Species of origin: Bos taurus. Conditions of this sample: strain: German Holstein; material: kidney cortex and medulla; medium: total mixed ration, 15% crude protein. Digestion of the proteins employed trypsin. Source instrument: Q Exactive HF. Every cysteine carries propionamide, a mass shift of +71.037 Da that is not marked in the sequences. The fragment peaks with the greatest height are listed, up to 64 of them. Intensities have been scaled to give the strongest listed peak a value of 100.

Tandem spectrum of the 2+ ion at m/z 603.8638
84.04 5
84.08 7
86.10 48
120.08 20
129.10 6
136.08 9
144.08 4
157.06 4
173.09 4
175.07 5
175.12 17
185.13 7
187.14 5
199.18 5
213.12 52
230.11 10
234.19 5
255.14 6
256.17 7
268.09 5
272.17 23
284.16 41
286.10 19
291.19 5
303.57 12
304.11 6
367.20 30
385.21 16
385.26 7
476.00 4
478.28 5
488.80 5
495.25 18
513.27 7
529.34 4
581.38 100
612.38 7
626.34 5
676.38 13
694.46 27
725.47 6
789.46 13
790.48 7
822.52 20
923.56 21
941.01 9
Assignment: [Formyl]-ALATQLPVLPR (0.90)
Mods: formylation on the N-terminus | Calculated mass: 1205.7132 Da | Mass error: -0.1 ppm | Bond coverage: 8 of 10 | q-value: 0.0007 | Precursor neutral mass: 1205.713 Da
Assignments: 581.38 y5 | 213.12 b2 | 86.10 L/I immonium | 284.16 b3 | 367.20 b4-18 | 694.46 y6 | 272.17 y2 | 923.56 y8 | 822.52 y7 | 495.25 b5-18 | 175.12 y1 | 385.21 b4 | 230.11 internal-TQ | 513.27 b5 | 256.17 a3 | 185.13 a2 | 385.26 y3 | 255.14 y2-17 | 291.19 y5^2 | 488.80 y9-18^2 | 84.04 Q-17 immonium | 626.34 b6 | 173.09 internal-AT